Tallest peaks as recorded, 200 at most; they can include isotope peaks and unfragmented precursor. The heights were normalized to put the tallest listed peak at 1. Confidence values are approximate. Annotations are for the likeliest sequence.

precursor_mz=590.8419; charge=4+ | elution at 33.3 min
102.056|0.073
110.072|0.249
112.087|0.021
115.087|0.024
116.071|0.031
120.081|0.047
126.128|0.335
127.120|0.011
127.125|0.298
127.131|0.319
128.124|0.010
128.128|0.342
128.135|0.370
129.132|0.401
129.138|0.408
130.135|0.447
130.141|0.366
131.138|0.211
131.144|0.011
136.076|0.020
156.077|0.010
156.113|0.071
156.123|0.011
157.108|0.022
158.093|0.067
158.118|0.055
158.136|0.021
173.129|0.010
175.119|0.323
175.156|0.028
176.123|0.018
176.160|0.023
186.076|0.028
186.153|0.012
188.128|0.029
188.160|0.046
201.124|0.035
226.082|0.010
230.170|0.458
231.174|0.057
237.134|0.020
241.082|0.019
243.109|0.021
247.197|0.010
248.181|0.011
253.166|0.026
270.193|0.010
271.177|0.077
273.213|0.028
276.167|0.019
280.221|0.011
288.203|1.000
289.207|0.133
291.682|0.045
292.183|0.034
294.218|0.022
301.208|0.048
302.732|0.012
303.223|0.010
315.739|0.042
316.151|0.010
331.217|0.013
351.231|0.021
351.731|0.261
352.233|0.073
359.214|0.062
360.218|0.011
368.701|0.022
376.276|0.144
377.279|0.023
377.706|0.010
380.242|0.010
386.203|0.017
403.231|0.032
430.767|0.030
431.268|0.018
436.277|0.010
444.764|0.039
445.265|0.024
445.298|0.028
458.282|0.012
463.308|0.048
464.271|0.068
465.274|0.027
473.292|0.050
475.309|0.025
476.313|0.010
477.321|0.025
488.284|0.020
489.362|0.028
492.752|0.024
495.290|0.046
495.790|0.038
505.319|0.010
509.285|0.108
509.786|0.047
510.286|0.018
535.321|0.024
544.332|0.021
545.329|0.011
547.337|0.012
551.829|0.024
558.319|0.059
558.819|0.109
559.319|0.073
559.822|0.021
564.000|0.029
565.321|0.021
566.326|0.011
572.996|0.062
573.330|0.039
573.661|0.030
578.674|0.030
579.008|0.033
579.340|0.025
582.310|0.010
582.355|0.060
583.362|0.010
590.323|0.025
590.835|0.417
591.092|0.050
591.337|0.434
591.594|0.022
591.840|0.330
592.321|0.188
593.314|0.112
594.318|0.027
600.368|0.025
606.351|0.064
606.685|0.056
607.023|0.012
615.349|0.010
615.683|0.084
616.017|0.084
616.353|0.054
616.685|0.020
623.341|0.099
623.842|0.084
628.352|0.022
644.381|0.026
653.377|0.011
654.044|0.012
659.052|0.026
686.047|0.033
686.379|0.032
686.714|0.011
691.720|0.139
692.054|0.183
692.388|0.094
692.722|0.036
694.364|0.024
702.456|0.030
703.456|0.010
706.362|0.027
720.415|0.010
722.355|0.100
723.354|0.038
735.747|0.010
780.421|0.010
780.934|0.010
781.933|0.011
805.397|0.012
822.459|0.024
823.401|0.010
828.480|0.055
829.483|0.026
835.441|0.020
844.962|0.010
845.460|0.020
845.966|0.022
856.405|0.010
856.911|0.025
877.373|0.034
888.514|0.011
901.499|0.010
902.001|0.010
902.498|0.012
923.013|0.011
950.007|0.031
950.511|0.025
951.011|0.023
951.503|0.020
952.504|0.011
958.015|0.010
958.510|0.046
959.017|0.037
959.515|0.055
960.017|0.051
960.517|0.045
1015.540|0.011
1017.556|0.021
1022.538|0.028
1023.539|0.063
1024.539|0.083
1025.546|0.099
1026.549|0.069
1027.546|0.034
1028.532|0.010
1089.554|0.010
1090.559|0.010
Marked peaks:
- y1 +R, 175.119
- y2 +I, 288.203
- y3 +N[Deamidated], 403.231
- b1^2 +[TMT6plex]-K[TMT6plex], 294.218
- b2 +D, 702.456
- b2^2, 351.731
- b3^2 +G, 380.242
- b4 +E, 888.514
- b4^2, 444.764
- b5 +E, 1017.556
- b5^2, 509.285
- b7^2 +ID, 623.341
- b9^3 +K[TMT6plex]N, 572.996
- b10^2 +Q, 923.013
- b10^3, 615.683
- b11^3 +I, 653.377
- b12^3 +N[Deamidated], 691.720
- y1-H2O, 157.108
- y1-NH3, 158.093
- y2-H2O, 270.193
- y2-NH3, 271.177
- y3-NH3, 386.203
- K[TMT6plex]NQ internal, 600.368
- Imm-E, 102.056
- Imm-R-NH3, 112.087
- tag ion, 230.170
- reporter, 126.128
- reporter, 127.120
- reporter, 127.125
- reporter, 127.131
- reporter, 128.124
- reporter, 128.128
- reporter, 128.135
- reporter, 129.132
- reporter, 129.138
- reporter, 130.135
- reporter, 130.141
- reporter, 131.138
- reporter, 131.144
- y1 13C, 176.123
- tag ion 13C, 231.174
- y2 13C, 289.207
- b2^2 13C, 352.233
- b4^2 13C, 445.265
- b5^2 13C, 509.786
- b5^2 13C2, 510.286
- b9^3 13C, 573.330
- b9^3 13C2, 573.661
- b10^3 13C, 616.017
- b10^3 13C2, 616.353
- b10^3 13C3, 616.685
- b7^2 13C, 623.842
- b12^3 13C, 692.054
- b12^3 13C2, 692.388
- b12^3 13C3, 692.722
- b2 13C, 703.456
Best match: [TMT6plex]-K[TMT6plex]DGEEIDK[TMT6plex]NQIN[Deamidated]IR - 0.99
PTMs: a TMT 6/10/11-plex tag on the N-terminus, a TMT 6/10/11-plex tag on K1, a TMT 6/10/11-plex tag on K8 and deamidation on N12
Mass error: +2.9 ppm
Share of listed intensity explained: 57%
Cleavages seen: 11 of 13
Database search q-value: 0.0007
Protein: Myosin-binding protein C, slow-type (Mybpc1, A0A571BEN1)
Residues: 844-857
Protein's organism: Mus musculus
Precursor neutral mass: 2359.338 Da
Order taken from the database: I6-D7, K8-N9

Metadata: Organism of origin: Mus musculus. The sample: strain: C57BL/6 background; material: tibialis anterior muscle; health: mixed: healthy and Duchenne muscular dystrophy models; time: 16 weeks of age; multiplexed genotypes: wild type, mdx, mdx52 (3 mice each); fraction: IEF fraction 38. Proteins were digested with trypsin. Instrument and fragmentation method: Q Exactive, HCD.